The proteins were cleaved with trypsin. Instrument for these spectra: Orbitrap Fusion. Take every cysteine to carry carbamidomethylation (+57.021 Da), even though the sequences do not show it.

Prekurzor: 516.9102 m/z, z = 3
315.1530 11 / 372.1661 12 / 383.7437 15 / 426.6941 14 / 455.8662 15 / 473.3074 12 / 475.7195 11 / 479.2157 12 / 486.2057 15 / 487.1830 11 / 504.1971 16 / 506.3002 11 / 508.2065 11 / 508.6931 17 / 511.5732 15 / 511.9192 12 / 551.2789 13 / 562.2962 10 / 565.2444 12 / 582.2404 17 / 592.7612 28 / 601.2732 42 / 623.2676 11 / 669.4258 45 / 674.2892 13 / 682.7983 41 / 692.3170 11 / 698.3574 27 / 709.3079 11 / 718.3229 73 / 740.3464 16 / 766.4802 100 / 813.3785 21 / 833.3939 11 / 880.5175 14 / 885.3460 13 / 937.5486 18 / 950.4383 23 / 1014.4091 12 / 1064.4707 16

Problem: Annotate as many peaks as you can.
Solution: 372.17 = int(AYH); 475.72 = y(7)^2; 479.22 = y(11)^3; 486.21 = int(AYHN); 504.20 = int(HNHD); 551.28 = y(4); 592.76 = y(9)-17^2; 601.27 = y(9)^2; 674.29 = y(10)-17^2; 682.80 = y(10)^2; 698.36 = y(5); 709.31 = y(11)-18^2; 718.32 = y(11)^2; 813.38 = y(6); 950.44 = y(7); 1064.47 = y(8)

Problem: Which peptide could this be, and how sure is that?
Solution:
1) LAYHNHDFEFQK [high]